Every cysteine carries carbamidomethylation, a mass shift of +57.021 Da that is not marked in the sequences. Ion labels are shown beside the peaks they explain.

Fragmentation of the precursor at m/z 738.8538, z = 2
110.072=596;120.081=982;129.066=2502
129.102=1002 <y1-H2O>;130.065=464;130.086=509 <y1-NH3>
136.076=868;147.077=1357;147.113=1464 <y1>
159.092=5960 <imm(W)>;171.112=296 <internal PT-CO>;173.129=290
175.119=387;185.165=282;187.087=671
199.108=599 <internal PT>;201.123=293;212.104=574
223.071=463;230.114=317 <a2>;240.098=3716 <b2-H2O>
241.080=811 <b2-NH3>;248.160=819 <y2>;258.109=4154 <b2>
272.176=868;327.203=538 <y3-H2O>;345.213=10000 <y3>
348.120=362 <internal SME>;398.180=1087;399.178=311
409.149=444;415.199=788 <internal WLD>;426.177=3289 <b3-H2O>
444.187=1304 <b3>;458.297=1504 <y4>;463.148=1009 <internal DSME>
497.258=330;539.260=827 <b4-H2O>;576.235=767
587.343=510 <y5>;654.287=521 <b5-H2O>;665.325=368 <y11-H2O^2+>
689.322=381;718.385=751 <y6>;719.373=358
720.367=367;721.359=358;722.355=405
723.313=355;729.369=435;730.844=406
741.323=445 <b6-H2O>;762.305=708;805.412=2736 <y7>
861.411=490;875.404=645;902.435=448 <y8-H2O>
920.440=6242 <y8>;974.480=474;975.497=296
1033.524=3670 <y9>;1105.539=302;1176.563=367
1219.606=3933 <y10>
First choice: EQWLDSMEIPTK, 0.99
Modifications: none | Elemental formula: C65H101N15O22S | Monoisotopic mass: 1475.6966 Da | Share of listed intensity explained: 75% | Bonds covered: 10 of 11 | Residues whose order the peaks leave open: E1-Q2

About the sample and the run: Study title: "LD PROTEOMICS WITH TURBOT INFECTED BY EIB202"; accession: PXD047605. Sampled organism(s): Scophthalmus maximus. Recorded for this sample: material: liver lipid droplets; time: 48 hours post-injection; treatment: PBS injection (control). Digestion of the proteins employed trypsin. MS instrument: Q Exactive HF | fragmentation: HCD.